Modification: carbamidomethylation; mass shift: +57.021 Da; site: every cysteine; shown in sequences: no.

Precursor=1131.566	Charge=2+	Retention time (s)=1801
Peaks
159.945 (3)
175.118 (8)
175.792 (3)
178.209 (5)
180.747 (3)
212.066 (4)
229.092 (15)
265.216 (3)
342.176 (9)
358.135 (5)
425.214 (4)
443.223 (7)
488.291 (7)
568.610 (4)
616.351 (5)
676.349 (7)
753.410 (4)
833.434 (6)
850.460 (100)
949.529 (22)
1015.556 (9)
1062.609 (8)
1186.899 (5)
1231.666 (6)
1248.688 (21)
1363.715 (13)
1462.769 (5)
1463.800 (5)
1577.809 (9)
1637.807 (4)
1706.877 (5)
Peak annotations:
  175.118 y1+
  212.066 b2-NH3+
  229.092 b2+
  342.176 b3+
  358.135 int(NQD)
  425.214 b4-H2O+
  443.223 b4+
  488.291 y4+
  616.351 y5+
  676.349 int(PHQANK)
  753.410 y6+
  833.434 y7-NH3+
  850.460 y7+
  949.529 y8+
  1062.609 y9+
  1231.666 y10-NH3+
  1248.688 y10+
  1363.715 y11+
  1577.809 y13+
Best match: NNLTNQDVDWLVPHQANKR
Certainty: confident
Runners-up: n/a
Modifications: none
Backbone bonds with an ion: 13 of 18
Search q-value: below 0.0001
From protein: Beta-ketoacyl-[acyl-carrier-protein] synthase III (fabH, A5FM89)
Location: 243-261
Protein's organism: Flavobacterium johnsoniae
Measured neutral mass: 2261.117 Da

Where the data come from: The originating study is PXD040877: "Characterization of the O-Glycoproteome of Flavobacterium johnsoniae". Derived from Flavobacterium johnsoniae UW101. Sample conditions: strain: UW101; material: soluble fraction; extract: SDS-PAGE gel bands, trypsin digest. The proteins underwent trypsin digestion. MS/MS acquired on Orbitrap Fusion Lumos.